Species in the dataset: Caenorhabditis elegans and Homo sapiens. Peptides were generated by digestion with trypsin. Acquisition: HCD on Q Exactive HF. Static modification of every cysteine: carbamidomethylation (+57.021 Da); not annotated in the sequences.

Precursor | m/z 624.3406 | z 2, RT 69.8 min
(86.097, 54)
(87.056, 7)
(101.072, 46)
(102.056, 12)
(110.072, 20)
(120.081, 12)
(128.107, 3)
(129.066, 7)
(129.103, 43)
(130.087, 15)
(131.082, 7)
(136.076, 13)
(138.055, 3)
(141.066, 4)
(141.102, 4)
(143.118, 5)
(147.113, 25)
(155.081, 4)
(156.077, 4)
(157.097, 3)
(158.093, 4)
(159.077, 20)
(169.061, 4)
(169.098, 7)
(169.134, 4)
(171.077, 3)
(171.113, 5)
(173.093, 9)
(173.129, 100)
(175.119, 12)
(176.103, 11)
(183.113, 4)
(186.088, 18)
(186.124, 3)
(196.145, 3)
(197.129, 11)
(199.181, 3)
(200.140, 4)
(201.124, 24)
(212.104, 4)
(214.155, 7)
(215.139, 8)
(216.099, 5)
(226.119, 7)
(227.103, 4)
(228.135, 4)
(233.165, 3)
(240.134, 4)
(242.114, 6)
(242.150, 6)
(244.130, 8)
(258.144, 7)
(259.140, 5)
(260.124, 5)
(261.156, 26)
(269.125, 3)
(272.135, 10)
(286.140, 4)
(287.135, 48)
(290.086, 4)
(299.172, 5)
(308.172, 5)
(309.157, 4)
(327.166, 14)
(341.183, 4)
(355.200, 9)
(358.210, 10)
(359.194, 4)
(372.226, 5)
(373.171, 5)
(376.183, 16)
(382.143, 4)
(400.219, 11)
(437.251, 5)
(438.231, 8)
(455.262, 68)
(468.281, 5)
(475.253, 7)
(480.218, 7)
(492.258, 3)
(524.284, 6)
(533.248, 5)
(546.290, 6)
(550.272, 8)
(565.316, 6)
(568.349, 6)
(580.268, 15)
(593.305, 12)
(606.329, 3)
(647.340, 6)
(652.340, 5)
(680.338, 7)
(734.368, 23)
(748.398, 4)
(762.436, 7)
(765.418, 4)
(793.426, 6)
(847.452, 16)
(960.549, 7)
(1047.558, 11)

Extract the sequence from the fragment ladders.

The 2+ precursor ion, m/z 624.3406, has neutral mass 1246.667 Da.

y series, read from the C-terminus, beginning at water plus a proton (19.018):
y1 147.113: +128.095 = K
y2 261.156: +114.043 = N
y3 358.210: +97.054 = P
y4 455.262: +97.052 = P
y5 568.349: +113.087 = L/I
y7 762.436: +194.087 = perhaps G + H, or P + P (order unknown)
y 1047.558: +285.122 = a gap that this step does not resolve
Last y -> MH+ (whole peptide): 200.12 = perhaps L/I + S, or T + V (order unknown)

Here is the b series, read from the N-terminus and starting from a proton (1.007):
b2 201.124: +200.117 = perhaps L/I + S, or T + V (order unknown)
b3 258.144: +57.020 = G
b4 373.171: +115.027 = D
b 680.338: +307.167 = a gap that this step does not resolve
b 793.426: +113.088 = L/I

Given the precursor mass, the b ion at 373.171 and the y ion at 762.436 break bonds that are 113.07 apart: L/I

Combined: [200.117]GDL[194.087]LPPNK. These steps give only the mass of each gap. Any L could be I.

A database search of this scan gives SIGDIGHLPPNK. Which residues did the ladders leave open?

The gap of 200.117 is SI, calculated 200.116.
The gap of 194.087 is GH, calculated 194.080.
Peptide mass: 1246.667 Da (calculated).

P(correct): 0.99
Matched peaks:
ion	m/z
a2	173.129
y4	455.262
immonium L/I	86.097
y1-18	129.103
y2	261.156
y1	147.113
b2	201.124
immonium H	110.072
y1-17	130.087
y10	1047.558
y3	358.210
y4-17	438.231
y2-17	244.130
y7	762.436
b3	258.144
b7	680.338
immonium N	87.056
y5	568.349
y10^2	524.284
b8	793.426
b4	373.171
IGH internal	308.172
y4-18	437.251
a7	652.340
b2-18	183.113
IGD internal	286.140
PPN internal	309.157
b3-18	240.134
y3-17	341.183
Likely co-fragmented peptide: TGQLLSTAVDNK, charge 2, m/z 623.84; its peaks: b2 159.077, b3 287.135, y3 376.183, b4 400.219, y4 475.253, y5 546.290, y6 647.340, y7 734.368, y8 847.452